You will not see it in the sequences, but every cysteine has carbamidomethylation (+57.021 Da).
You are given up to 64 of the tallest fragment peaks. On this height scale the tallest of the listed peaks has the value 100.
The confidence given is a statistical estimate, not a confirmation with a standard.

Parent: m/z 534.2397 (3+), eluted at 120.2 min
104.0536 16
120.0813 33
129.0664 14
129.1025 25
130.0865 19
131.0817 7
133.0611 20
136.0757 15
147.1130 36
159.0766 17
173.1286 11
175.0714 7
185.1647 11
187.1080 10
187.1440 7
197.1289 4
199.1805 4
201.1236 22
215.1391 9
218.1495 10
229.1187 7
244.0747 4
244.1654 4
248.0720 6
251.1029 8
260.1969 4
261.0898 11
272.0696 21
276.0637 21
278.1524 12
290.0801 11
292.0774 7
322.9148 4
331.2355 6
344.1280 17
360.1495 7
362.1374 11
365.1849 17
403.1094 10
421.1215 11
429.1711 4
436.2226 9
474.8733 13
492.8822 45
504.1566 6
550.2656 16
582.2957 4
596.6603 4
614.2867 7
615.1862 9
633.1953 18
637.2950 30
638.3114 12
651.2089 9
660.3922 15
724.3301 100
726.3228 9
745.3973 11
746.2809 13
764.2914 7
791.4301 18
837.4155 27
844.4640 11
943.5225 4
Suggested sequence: ECMETLLSSNASMK
Conf.: near certain, 99%
Runners-up: none close
Mods: only the fixed ones
Calculated monoisotopic mass: 1599.6943 Da
Precursor error: +1.9 ppm
Bond coverage: 11 of 13
Organism: Homo sapiens
Precursor neutral mass: 1599.697 Da
Interpreted peaks: M immonium at 104.0536 | y1-H2O at 129.1025 | y1-NH3 at 130.0865 | int AS-CO at 131.0817 | y1 at 147.1130 | int AS at 159.0766 | int LS-CO at 173.1286 | int SS at 175.0714 | int TL-CO at 187.1440 | int TL-H2O at 197.1289 | int LS at 201.1236 | int TL at 215.1391 | int ME at 261.0898 | b2-H2O at 272.0696 | y2 at 278.1524 | b2 at 290.0801 | int CM at 292.0774 | int MET-H2O at 344.1280 | int SSNA at 360.1495 | int MET at 362.1374 | y3 at 365.1849 | b3-H2O at 403.1094 | b3 at 421.1215 | y4 at 436.2226 | y5 at 550.2656 | b5-H2O at 633.1953 | y6 at 637.2950 | b5 at 651.2089 | y7 at 724.3301 | b6-H2O at 746.2809 | b6 at 764.2914 | y8 at 837.4155

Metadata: Sample origin: Homo sapiens. Enzyme used for proteolysis: trypsin. Fragment ions were generated by HCD.